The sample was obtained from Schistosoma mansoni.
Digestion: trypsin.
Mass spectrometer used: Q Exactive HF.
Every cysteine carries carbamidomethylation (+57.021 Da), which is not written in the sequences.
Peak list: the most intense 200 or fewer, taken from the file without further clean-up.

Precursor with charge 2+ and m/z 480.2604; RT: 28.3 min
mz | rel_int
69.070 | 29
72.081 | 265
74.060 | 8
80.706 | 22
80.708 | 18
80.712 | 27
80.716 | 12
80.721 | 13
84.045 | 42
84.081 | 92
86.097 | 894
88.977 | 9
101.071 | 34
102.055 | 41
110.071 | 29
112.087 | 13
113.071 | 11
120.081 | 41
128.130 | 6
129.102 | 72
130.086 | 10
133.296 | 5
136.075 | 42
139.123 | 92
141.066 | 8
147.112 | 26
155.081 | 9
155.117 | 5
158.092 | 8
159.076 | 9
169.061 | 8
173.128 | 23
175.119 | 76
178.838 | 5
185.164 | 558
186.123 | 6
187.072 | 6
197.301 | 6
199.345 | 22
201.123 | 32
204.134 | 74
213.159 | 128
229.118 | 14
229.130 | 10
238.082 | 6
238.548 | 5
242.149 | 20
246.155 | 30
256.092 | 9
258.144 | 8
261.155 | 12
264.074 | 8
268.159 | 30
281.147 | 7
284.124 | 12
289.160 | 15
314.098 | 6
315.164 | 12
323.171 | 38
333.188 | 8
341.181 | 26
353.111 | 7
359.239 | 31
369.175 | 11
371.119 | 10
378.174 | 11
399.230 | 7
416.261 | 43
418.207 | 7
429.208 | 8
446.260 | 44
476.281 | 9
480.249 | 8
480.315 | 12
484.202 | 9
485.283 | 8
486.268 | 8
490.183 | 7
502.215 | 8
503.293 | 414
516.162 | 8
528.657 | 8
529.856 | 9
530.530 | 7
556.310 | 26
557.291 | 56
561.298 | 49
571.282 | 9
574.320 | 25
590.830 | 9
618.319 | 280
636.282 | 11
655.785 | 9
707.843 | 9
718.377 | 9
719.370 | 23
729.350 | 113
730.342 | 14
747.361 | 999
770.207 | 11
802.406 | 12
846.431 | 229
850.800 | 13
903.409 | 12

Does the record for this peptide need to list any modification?
None to report.

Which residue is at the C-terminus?
Arginine (R)

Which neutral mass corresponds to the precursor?
From (m/z − 1.00728) × 2 we get 958.506 Da.

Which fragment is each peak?
72.081: Imm-V
84.045: Imm-E-H2O
86.097: Imm-L/I
102.055: Imm-E
112.087: Imm-R-NH3
158.092: y1-NH3
175.119: y1
185.164: a2
201.123: internal-VE-CO
213.159: b2
229.118: internal-VE
229.130: y2-NH3
242.149: internal-GLA
246.155: y2
258.144: internal-SGL
359.239: y3
399.230: y4-NH3
416.261: y4
485.283: y5-H2O
486.268: y5-NH3
503.293: y5
618.319: y6
729.350: y7-H2O
730.342: y7-NH3
747.361: y7
846.431: y8

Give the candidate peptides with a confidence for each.
IVEDSGLAR 0.99

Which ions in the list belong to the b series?
b2.